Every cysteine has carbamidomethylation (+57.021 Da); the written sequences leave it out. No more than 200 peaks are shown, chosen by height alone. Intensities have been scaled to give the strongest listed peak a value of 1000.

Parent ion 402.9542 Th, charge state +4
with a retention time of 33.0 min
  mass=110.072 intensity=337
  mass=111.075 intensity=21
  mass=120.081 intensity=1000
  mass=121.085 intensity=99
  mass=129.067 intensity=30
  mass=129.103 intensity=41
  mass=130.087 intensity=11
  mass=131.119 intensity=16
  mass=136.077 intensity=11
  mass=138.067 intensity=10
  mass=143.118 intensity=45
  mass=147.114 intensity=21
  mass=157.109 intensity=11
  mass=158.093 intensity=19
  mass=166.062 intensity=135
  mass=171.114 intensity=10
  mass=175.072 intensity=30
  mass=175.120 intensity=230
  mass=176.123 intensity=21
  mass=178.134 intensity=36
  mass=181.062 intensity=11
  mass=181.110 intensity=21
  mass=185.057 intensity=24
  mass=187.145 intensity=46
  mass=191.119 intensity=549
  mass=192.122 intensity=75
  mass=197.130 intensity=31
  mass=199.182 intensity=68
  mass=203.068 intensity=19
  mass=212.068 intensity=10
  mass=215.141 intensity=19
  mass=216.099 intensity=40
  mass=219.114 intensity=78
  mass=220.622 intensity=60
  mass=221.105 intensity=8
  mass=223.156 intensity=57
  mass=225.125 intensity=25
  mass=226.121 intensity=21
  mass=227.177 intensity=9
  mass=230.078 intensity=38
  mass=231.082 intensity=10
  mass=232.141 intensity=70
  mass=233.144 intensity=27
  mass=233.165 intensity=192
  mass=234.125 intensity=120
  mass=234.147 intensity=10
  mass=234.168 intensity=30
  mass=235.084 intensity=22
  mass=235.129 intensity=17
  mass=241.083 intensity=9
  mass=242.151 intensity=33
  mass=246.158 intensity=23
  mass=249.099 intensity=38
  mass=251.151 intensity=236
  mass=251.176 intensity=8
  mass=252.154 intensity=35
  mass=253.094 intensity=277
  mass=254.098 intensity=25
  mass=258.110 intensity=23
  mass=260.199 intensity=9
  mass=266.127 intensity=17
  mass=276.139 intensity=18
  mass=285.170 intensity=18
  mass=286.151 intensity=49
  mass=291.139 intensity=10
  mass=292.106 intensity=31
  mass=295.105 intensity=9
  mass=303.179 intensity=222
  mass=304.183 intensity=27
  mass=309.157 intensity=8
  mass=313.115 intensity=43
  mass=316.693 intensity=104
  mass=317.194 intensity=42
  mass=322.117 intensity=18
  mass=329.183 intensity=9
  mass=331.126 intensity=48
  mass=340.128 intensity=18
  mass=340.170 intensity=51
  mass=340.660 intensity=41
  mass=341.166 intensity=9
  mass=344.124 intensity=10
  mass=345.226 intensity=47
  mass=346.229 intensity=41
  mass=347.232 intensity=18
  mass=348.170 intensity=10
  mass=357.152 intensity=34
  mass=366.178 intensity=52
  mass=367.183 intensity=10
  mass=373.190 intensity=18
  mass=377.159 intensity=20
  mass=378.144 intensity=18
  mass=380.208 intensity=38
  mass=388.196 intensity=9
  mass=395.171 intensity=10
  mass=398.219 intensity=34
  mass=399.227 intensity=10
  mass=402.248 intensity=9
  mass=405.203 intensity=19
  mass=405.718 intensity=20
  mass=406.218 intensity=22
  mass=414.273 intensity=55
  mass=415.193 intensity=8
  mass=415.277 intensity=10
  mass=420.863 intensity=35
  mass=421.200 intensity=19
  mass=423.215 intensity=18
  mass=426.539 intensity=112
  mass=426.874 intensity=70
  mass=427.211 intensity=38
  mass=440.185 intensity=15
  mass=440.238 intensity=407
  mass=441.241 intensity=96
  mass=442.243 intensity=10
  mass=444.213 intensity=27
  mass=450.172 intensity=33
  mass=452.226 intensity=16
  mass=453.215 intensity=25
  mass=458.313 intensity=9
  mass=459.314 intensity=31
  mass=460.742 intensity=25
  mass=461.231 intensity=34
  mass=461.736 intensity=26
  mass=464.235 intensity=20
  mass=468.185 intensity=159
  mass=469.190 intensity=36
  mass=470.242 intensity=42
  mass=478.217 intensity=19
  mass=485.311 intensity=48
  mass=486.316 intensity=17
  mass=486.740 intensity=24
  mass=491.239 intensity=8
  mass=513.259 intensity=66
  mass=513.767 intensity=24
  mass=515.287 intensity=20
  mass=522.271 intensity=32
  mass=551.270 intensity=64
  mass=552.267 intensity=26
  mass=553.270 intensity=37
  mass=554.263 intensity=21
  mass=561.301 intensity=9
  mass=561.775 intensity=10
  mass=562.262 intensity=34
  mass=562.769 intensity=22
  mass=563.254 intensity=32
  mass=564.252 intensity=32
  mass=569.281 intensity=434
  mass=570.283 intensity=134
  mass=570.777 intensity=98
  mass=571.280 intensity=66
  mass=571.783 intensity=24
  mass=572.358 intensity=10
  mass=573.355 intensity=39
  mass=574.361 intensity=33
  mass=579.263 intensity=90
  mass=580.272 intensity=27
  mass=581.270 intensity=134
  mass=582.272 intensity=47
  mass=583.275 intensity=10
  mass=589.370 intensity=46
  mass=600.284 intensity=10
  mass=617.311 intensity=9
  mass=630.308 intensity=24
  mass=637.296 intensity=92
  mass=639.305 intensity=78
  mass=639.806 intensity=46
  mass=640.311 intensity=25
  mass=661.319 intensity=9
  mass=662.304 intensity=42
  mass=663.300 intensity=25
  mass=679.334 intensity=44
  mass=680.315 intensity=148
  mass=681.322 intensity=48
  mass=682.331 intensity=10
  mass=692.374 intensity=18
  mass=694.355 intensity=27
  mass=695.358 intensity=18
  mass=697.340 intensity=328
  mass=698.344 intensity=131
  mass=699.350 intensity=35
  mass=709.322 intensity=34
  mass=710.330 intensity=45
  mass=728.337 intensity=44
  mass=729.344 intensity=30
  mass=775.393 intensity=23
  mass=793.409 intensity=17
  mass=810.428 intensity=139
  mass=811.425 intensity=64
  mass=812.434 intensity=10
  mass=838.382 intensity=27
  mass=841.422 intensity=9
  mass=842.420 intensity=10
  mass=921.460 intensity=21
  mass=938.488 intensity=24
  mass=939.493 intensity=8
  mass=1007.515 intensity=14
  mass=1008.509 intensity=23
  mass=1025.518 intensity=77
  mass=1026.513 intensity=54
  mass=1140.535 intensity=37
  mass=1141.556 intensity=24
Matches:
* AFIHDSQLQEHQR, 99%
PTMs: none | Intensity explained: 68% | Bond coverage: 11 of 12
Ion assignments:
ion	m/z
imm. H	110.072
imm. H isotope	111.075
imm. F	120.081
imm. F isotope	121.085
y_1-18	157.109
y_1-17	158.093
internal DS-28	175.072
y_1	175.120
y_1 isotope	176.123
internal DS-18	185.057
a_2	191.119
a_2 isotope	192.122
internal DS	203.068
internal SQ	216.099
b_2	219.114
y_3(2+)	220.622
internal IH-28	223.156
internal QL	242.151
internal IH	251.151
internal IH isotope	252.154
internal HD	253.094
internal HD isotope	254.098
internal QE	258.110
internal HQ	266.127
y_4-18(2+)	276.139
y_2-18	285.170
y_2-17	286.151
y_2	303.179
y_2 isotope	304.183
internal DSQ-18	313.115
internal HDS-18	322.117
internal SQL	329.183
internal DSQ	331.126
internal HDS	340.128
y_5-18(2+)	340.170
y_5-17(2+)	340.660
y_5-17(2+) isotope	341.166
internal IHD	366.178
internal IHD isotope	367.183
internal QEH-18	377.159
internal QEH	395.171
internal FIH	398.219
internal FIH isotope	399.227
y_6(2+)	405.718
y_3-17	423.215
y_10(3+)	426.539
y_10(3+) isotope	426.874
y_10(3+) 2nd isotope	427.211
y_3	440.238
y_3 isotope	441.241
y_3 2nd isotope	442.243
internal DSQL	444.213
y_7-18(2+)	460.742
y_7-17(2+)	461.231
y_7-17(2+) isotope	461.736
y_11(3+)	464.235
internal HDSQ	468.185
internal HDSQ isotope	469.190
y_8(2+)	513.259
y_4-18	551.270
y_9-18(2+)	561.775
y_9-17(2+)	562.262
y_4	569.281
y_4 isotope	570.283
y_9(2+)	570.777
y_9(2+) isotope	571.280
y_9(2+) 2nd isotope	571.783
y_10(2+)	639.305
y_10(2+) isotope	639.806
y_10(2+) 2nd isotope	640.311
y_5-18	679.334
y_5-17	680.315
y_5-17 isotope	681.322
y_5-17 2nd isotope	682.331
y_5	697.340
y_5 isotope	698.344
y_5 2nd isotope	699.350
y_6	810.428
y_6 isotope	811.425
y_6 2nd isotope	812.434
y_7-17	921.460
y_7	938.488
y_7 isotope	939.493
y_8-18	1007.515
y_8	1025.518
y_8 isotope	1026.513
y_9	1140.535

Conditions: Species: Homo sapiens. The digest was prepared with trypsin. The experiment used HCD for fragmentation.